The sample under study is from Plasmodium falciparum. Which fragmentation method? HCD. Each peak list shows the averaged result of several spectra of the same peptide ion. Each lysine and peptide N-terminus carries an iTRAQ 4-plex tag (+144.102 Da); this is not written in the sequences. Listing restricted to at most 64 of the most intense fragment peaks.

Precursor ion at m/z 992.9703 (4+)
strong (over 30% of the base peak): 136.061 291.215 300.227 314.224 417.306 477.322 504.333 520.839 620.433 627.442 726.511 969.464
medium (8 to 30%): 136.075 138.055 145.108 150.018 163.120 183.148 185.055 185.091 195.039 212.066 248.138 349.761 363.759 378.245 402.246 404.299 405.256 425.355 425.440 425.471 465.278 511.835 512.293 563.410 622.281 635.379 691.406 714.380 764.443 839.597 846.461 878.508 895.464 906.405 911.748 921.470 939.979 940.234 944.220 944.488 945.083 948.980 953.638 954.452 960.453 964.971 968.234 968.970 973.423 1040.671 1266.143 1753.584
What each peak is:
* 291.215 = y1 +K
* 563.410 = y2 +K
* 620.433 = y3 +G
* 504.333 = y5++ +KD
* 635.379 = y7++ +FD
* 417.306 = b1 +K
* 627.442 = b3 +PL
* 314.224 = b3++
* 726.511 = b4 +V
* 363.759 = b4++
* 839.597 = b5 +I
* 953.638 = b6 +N
* 477.322 = b6++
* 1040.671 = b7 +S
* 520.839 = b7++
* 691.406 = b10++ +PDE
* 939.979 = y12-NH3++
* 511.835 = b7-H2O++
* 185.091 = int SP
* 145.108 = cleaved tag
What it could be:
* KPLVINSPDENS(+79.97)ES(+79.97)DEMNHDFDKDGKK | 0.90
Share of listed intensity explained: 49% | Order taken from the database: P2-L3, P8-E10, N11-D20, F21-D22, K23-D24